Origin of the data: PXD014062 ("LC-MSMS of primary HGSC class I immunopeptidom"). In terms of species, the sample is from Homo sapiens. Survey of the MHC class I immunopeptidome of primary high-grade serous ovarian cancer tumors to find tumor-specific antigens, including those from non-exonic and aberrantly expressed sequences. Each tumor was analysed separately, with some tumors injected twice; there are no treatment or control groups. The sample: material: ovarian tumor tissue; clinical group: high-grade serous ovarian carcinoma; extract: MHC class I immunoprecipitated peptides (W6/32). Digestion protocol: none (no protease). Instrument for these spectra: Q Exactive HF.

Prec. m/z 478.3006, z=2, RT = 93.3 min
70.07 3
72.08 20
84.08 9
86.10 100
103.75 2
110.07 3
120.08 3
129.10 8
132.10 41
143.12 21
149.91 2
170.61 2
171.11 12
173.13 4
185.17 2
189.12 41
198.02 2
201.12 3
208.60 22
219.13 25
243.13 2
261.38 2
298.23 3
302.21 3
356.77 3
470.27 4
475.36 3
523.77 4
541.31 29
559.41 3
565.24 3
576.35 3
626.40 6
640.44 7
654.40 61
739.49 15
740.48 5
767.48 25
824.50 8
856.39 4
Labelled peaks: 132.10 (y1 +L); 189.12 (y2 +G); 302.21 (y3 +L); 470.27 (b4); 541.31 (b5 +A); 654.40 (b6 +I); 767.48 (b7 +L); 824.50 (b8 +G); 171.11 (y2-H2O); 626.40 (a6); 739.49 (a7); 72.08 (Imm-V); 86.10 (Imm-L/I)
Match: RVVDAILGL
How sure: low
Next best: ELARALLGL (very low)
More than one sequence is compatible with the scan.